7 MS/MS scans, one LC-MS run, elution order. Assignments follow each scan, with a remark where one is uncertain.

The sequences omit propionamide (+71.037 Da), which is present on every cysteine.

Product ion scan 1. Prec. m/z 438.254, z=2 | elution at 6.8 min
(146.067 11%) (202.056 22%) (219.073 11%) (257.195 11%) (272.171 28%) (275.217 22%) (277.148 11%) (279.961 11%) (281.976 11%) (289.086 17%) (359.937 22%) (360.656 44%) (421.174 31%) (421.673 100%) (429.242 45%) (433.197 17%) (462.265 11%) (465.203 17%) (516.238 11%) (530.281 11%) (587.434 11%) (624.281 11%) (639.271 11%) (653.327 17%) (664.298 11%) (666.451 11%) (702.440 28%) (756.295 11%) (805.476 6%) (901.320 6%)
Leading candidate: [Acetyl]-MDAIKKK (25%)
Fragment assignments: 289.086 b2; 429.242 parent-H2O++; 587.434 y5; 702.440 y6

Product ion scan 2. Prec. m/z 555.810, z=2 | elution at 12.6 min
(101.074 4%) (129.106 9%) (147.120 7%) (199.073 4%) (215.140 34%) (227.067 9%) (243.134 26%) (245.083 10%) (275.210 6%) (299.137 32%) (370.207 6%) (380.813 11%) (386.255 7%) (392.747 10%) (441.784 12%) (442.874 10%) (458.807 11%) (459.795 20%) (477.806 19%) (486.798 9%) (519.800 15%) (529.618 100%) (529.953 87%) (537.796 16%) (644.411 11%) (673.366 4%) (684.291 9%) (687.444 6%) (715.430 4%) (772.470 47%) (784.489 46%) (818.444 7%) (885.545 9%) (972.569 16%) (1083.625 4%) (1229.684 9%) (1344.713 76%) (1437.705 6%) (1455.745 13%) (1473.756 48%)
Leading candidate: [Gln->pyro-Glu]-QSQPRRISR (40%)
Fragment assignments: 199.073 b2; 299.137 a3; 392.747 y6++; 687.444 y5; 784.489 y6

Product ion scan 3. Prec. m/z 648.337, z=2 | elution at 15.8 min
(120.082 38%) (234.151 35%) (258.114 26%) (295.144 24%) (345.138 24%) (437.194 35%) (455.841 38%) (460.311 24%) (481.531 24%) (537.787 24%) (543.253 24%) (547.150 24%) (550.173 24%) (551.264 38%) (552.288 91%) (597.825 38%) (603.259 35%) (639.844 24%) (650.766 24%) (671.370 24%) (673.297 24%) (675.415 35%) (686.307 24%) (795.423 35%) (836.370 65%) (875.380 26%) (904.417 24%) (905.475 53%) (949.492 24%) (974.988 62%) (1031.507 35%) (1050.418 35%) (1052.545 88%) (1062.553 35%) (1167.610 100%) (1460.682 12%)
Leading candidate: none found

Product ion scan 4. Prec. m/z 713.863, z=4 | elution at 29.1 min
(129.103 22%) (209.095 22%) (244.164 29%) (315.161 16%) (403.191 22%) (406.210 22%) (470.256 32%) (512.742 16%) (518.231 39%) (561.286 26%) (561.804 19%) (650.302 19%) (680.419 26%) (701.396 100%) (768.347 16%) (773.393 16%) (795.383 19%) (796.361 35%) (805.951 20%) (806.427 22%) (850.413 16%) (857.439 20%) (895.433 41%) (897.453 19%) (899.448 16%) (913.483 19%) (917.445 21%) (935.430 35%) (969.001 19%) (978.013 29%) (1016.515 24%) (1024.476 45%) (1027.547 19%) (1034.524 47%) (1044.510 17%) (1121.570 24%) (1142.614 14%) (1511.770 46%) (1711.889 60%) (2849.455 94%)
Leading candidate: no peptide assigned

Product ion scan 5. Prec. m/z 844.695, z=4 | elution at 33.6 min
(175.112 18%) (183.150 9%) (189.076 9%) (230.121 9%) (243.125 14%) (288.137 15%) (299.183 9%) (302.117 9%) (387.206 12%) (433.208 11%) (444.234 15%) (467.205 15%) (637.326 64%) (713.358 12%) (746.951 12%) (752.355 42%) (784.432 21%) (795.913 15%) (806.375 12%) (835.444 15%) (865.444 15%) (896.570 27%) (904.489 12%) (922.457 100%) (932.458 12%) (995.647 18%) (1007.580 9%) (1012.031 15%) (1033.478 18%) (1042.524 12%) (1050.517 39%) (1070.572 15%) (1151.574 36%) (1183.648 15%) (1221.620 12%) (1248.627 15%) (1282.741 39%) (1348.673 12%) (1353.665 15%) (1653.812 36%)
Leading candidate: not identified

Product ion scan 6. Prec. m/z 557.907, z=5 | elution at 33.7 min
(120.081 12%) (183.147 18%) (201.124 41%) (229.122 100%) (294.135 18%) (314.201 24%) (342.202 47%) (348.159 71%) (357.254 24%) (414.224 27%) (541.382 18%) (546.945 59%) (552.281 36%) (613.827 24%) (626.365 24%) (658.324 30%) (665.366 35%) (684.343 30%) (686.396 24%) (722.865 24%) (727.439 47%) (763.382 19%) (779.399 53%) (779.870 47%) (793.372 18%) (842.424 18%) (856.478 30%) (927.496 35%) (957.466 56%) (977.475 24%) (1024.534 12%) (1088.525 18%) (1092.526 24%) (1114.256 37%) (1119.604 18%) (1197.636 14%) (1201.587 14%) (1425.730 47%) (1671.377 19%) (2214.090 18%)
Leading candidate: none found

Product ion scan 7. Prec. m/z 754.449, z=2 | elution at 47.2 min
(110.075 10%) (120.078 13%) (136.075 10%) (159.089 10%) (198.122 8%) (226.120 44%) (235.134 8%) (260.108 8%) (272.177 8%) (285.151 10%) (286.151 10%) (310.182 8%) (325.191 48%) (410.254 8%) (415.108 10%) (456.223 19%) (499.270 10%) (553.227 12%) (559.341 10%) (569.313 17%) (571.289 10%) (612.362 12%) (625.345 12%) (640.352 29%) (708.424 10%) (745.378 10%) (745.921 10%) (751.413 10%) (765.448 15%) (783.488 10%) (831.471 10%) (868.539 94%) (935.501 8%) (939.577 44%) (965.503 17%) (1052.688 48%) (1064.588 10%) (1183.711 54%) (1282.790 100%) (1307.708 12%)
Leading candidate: no confident match

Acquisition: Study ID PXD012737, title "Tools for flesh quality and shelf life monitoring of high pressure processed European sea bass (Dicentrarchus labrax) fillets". Species: Dicentrarchus labrax. Sample conditions: run type: pooled QC. Peptides were generated by digestion with trypsin. Data acquired on TripleTOF 5600.